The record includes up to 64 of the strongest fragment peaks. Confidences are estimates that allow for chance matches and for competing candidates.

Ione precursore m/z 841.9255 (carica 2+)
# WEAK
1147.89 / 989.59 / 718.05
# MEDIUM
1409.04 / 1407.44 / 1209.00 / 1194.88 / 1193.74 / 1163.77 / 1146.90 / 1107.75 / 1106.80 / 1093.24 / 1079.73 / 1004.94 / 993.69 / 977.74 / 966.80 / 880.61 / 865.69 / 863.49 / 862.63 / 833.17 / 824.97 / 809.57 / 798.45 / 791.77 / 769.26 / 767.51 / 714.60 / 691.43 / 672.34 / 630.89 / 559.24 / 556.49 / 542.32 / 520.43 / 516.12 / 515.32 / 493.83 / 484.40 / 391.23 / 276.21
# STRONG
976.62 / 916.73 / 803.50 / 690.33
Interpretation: [Carbamidomethyl]-STMINYLLGLEDTR
Estimated probability: 40%
Alternative assignments: STM[Carbamidomethyl]INYLLGLEDTR, 25%; something else, 35%
Observed mass: 1681.836 Da
Annotation under the best match: [(276.21, "y2"), (391.23, "y3"), (520.43, "y4"), (690.33, "y6"), (691.43, "y6 13C"), (767.51, "b6"), (803.50, "y7"), (833.17, "precursor-H2O++"), (862.63, "b7-H2O"), (863.49, "b7-NH3"), (880.61, "b7"), (916.73, "y8"), (976.62, "b8-NH3"), (977.74, "b8-NH3 13C"), (993.69, "b8"), (1079.73, "y9"), (1163.77, "b10"), (1193.74, "y10")]

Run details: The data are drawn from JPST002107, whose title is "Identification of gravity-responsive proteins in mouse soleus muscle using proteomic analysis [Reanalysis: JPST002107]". Source organism: Mus musculus. Experimental condition: strain: C57BL/6J; material: soleus muscle; treatment: spaceflight. The peptides result from digestion with trypsin. Instrument used: LTQ Orbitrap Elite. Expect fragment mass errors of up to 0.5 m/z.